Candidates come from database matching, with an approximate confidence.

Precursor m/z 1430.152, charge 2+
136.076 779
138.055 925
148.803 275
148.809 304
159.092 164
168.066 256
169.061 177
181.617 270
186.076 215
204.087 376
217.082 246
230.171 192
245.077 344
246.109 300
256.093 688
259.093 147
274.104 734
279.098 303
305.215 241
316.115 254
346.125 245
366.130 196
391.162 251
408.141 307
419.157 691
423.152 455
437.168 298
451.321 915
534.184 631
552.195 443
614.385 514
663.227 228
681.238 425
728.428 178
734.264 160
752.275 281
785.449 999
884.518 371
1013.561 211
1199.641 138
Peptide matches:
  [Acetyl]-SGSYDEASEEITDSFWEVGNYK[TMTpro] - firm
Mods: acetylation on the N-terminus and a TMTpro tag on K22
Chemical formula: C120[13C]7H180N26[15N]2O47
Intensity explained: 80%
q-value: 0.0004
Species: Mus musculus
Precursor neutral mass: 2858.289 Da
Residues the ladder does not order: S1-S3, S8-F15
Marked peaks: y1 at 451.321, y2 at 614.385, y3 at 728.428, y4 at 785.449, y5 at 884.518, y6 at 1013.561, y7 at 1199.641, b3 at 274.104, b4 at 437.168, b5 at 552.195, b6 at 681.238, b7 at 752.275, b2-H2O at 169.061, b3-H2O at 256.093, b4-H2O at 419.157, b5-H2O at 534.184, b6-H2O at 663.227, b7-H2O at 734.264, a3 at 246.109, int. SE at 217.082, int. DE at 245.077, int. EE at 259.093, int. YD at 279.098, int. DEA at 316.115, int. SEE at 346.125, int. SYD at 366.130, int. YDE at 408.141, int. GSYD at 423.152, immonium Y at 136.076, immonium W at 159.092, cleaved tag at 305.215

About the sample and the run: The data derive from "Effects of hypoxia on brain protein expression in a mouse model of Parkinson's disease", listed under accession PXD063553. Sample organism: Mus musculus. Experimental condition: strain: C57BL/6J; material: substantia nigra; extract: phosphopeptide enrichment (Fe-NTA); method: TMTpro multiplex, Orbitrap LC-MS/MS; mixed conditions: alpha-synuclein monomer or preformed fibril injection, normoxia (21% oxygen) or hypoxia (11% oxygen). The peptides result from digestion with trypsin. The data were collected using HCD fragmentation.